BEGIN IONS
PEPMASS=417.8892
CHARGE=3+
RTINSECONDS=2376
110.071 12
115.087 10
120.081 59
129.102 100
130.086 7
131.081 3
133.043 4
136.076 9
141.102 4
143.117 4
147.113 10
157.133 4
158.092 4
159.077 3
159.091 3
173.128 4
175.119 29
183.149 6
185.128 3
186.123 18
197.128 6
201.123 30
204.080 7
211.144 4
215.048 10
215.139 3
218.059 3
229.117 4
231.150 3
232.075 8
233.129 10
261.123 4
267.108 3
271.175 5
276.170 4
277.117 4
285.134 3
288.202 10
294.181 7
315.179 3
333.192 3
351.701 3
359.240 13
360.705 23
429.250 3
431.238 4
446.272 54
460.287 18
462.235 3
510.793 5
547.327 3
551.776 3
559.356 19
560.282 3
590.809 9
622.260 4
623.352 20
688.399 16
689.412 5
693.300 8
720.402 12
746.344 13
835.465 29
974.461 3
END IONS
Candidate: AC[+57.0215]GKFEISAIR, 0.99
Theoretical neutral mass: 1250.6441 Da; Backbone bonds with an ion: 9 of 10; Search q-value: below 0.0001; Measured neutral mass: 1250.646 Da; Order not fixed by the main ion series: G3-K4
Explained peaks: 120.081 -> Imm-F, 133.043 -> Imm-C(cam), 158.092 -> y1-NH3, 175.119 -> y1, 204.080 -> a2, 232.075 -> b2, 271.175 -> y2-NH3, 288.202 -> y2, 333.192 -> internal GKF, 359.240 -> y3, 446.272 -> y4, 462.235 -> internal GKFE, 510.793 -> y9²⁺, 559.356 -> y5, 590.809 -> y10²⁺, 688.399 -> y6, 693.300 -> b6, 835.465 -> y7
Probable second peptide in the scan: FKDLGEEHFK, charge 3, m/z 417.21; its peaks: 147.113 -> y1, 276.170 -> b2, 294.181 -> y2, 431.238 -> y3, 560.282 -> y4, 746.344 -> y6, 974.461 -> y8

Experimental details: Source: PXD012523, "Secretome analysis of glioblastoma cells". Sample organism: Homo sapiens. Conditions of this sample: strain: LN308 glioblastoma cell line; material: conditioned medium (secretome); medium: serum-free DMEM; extract: ethanol-precipitated proteins, tryptic digest. Peptides were produced with trypsin as the protease. Fragment spectra were generated by HCD and measured on Q Exactive.